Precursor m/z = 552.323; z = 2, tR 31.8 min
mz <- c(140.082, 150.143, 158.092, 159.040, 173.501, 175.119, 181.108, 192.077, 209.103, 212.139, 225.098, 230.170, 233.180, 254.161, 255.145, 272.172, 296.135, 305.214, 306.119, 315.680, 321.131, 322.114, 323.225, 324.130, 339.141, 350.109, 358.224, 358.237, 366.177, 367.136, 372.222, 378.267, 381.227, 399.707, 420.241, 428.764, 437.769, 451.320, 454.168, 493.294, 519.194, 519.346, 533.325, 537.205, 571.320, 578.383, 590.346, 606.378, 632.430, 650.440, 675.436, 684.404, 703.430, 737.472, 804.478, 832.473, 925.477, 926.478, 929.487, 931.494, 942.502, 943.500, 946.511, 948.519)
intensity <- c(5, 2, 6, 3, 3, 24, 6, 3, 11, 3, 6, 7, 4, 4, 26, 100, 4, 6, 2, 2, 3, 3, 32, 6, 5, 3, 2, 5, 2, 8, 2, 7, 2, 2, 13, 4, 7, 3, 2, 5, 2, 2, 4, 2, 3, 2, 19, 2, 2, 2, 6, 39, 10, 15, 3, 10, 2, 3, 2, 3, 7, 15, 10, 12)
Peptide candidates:
1. [+304.2071]-DLGIEPR - moderate
2. [+304.2071]-DLGLEPR - very weak
These differ only by I and L, which have the same mass.
Fragment matches (top candidate): y2 at 272.172 | y6 at 684.404 | y2-NH3 at 255.145 | y1 at 175.119 | b3 at 590.346 | b1 at 420.241 | b5 at 832.473 | b4 at 703.430 | intact tag at 305.214 | y1-NH3 at 158.092 | a4 at 675.436 | y2-H2O at 254.161 | b2 at 533.325 | a5 at 804.478 | y5 at 571.320

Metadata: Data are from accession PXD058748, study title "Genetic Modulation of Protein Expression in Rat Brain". The material is from Rattus norvegicus. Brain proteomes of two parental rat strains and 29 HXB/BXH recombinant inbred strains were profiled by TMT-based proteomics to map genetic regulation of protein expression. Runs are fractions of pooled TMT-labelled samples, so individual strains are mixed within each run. Conditions of this sample: material: whole brain. The digest was prepared with trypsin. The fragmentation method was HCD, and the measurements were made on Orbitrap Fusion.